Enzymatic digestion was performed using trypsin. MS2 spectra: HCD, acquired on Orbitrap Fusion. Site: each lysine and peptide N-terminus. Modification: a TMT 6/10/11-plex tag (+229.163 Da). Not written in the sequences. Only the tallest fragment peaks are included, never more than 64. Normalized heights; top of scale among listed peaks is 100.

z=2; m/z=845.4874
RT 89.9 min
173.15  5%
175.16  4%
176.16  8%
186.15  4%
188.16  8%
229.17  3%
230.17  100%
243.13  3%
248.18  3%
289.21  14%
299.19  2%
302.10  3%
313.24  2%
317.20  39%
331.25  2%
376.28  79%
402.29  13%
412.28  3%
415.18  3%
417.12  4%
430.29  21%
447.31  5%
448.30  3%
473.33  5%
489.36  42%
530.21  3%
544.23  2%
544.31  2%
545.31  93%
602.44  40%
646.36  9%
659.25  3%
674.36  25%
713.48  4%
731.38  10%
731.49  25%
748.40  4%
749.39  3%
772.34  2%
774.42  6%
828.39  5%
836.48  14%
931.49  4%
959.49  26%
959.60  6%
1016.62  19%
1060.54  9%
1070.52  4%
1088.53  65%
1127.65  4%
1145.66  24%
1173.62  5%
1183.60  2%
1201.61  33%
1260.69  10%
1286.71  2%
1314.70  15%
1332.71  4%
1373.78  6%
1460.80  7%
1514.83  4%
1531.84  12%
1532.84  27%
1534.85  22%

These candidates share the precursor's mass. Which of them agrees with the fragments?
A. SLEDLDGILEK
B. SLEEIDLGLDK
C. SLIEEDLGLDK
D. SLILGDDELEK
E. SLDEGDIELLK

Option E, SLDEGDIELLK. Matched b and y ion counts: 10 for A, 6 for B, 6 for C, 7 for D and 18 for E.

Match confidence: secure
Fragment matches:
ion	m/z
tag ion	230.17
b3	545.31
y1	376.28
b8	1088.53
y2	489.36
y3	602.44
b1	317.20
b9	1201.61
b7	959.49
y4	731.49
b4	674.36
y8	1145.66
b2	430.29
y7	1016.62
b10	1314.70
parent-H2O++	836.48
a1	289.21
a2	402.29
y9	1260.69
b5	731.38
a4	646.36
a8	1060.54
y6	959.60
y10	1373.78
a9	1173.62
b6-H2O	828.39
y8-H2O	1127.65
a7	931.49
b8-H2O	1070.52
y4-H2O	713.48
int DEGD	417.12
int LDEG	415.18
int IE	243.13
b2-H2O	412.28
int DEG	302.10
a10	1286.71
b9-H2O	1183.60